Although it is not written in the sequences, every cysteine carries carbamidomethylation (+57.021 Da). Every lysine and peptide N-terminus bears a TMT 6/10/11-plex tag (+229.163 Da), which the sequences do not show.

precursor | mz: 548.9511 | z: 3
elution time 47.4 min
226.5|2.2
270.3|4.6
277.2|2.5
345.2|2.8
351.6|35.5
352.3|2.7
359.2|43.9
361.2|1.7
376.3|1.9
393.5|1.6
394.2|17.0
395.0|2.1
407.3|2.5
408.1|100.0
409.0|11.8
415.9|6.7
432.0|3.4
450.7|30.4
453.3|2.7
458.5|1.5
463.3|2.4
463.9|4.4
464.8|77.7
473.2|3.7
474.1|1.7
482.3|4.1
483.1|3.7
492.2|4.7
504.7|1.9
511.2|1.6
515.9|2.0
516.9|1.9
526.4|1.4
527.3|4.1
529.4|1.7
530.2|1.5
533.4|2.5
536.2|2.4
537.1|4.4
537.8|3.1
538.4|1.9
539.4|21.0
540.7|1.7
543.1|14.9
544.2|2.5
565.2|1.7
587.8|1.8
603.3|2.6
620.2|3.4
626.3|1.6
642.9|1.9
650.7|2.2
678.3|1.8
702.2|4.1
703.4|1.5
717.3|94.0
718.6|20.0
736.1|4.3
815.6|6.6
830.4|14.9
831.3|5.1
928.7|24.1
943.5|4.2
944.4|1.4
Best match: N[+0.9840]GHYIIPQMADR (secure)
Modifications: deamidation on N1; Molecular formula: C69[13C]4H114N19[15N]O21S; Monoisotopic mass: 1643.8293 Da; Share of listed intensity explained: 68%; Observed mass: 1643.831 Da; Order not shown by the fragments: G2-H3, M9-R12
Assigned peaks:
492.2,y(4)
620.2,y(5)
717.3,y(6)
359.2,y(6)++
830.4,y(7)
943.5,y(8)
650.7,y(11)++
345.2,b(1)
539.4,b(3)
270.3,b(3)++
702.2,b(4)
351.6,b(4)++
408.1,b(5)++
464.8,b(6)++
603.3,y(5)-NH3
543.1,prec-H2O+++
703.4,b(4) isotope
831.3,y(7) isotope
944.4,y(8) isotope

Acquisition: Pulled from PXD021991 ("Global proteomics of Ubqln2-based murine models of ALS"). Species listed for the study: Homo sapiens and Mus musculus. Recorded for this sample: material: hippocampus; tmt channels: Ubqln2 knockout and wild type littermates mixed; method: TMT10-plex SPS-MS3, Orbitrap Fusion; fraction: 2. Proteins were proteolysed with trypsin. Fragmentation = CID. Low-resolution MS/MS; allow 0.5 m/z on fragment masses.